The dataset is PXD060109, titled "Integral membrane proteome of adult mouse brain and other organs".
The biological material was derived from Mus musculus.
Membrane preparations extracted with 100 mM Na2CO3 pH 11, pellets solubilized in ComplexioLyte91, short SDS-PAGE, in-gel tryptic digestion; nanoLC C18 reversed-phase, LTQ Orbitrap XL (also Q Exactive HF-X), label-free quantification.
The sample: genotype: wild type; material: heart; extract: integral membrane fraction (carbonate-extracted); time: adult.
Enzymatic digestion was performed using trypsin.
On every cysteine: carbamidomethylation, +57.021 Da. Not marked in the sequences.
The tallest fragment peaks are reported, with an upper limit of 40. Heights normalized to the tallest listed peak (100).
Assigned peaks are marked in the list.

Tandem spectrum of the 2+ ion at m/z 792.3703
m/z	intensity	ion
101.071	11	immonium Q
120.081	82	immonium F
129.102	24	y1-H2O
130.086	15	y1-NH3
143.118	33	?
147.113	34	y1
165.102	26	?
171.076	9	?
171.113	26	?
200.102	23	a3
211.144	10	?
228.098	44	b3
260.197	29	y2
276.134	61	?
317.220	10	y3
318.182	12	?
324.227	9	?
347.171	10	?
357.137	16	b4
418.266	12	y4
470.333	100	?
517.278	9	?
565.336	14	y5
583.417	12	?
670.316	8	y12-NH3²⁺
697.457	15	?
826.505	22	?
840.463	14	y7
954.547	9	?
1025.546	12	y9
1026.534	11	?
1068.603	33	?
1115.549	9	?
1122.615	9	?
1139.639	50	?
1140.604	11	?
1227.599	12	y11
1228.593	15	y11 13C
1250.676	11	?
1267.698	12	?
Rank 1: (+27.99)-AGAESDGQFQFTGIK
ID confidence: fairly confident, 85%
Other candidates: none found
Calculated monoisotopic mass: 1582.7264 Da; Intensity explained: 42%; From protein: ATP synthase F(0) complex subunit k, mitochondrial (Atp5mk, Q78IK2); Protein positions: 2-16; Neutral mass: 1582.726 Da; Order not fixed by the main ion series: A1-A3, S5-D6, G7-Q8, F9-Q10